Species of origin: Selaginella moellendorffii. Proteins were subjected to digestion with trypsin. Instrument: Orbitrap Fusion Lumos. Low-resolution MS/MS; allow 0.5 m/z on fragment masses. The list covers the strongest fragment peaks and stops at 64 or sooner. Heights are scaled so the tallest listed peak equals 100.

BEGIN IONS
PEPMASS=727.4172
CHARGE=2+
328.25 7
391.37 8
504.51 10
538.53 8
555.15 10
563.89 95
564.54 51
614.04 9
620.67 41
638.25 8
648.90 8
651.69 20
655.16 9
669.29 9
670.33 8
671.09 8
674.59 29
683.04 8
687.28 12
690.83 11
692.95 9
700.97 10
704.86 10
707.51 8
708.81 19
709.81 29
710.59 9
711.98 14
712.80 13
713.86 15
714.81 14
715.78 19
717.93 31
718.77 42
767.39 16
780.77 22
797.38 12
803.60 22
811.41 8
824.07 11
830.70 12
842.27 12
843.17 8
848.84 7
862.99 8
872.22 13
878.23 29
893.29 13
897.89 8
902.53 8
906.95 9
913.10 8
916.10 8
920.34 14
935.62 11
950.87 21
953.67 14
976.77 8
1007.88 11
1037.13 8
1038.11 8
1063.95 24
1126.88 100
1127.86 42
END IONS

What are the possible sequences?
1. DVLPLLEGLLESR [very strong, 99%]

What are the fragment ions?
328.25: b3, 391.37: y3, 504.51: y4, 538.53: b5, 563.89: y10(2+), 620.67: y11(2+), 651.69: b6, 674.59: y6, 718.77: p-18(2+), 780.77: b7, 803.60: y7, 950.87: b9, 1063.95: b10, 1126.88: y10, 1127.86: y10 13C

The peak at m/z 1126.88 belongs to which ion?
Ion: y10. m/z: 1126.88. Corresponds to the last 10 residues (PLLEGLLESR), charge 1+.

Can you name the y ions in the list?
y3, y4, y6, y7, y10 and y11.

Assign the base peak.
Peak at m/z 1126.88, assigned y10: the last 10 residues (PLLEGLLESR), charge 1+.

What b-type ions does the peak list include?
b3, b5, b6, b7, b9 and b10.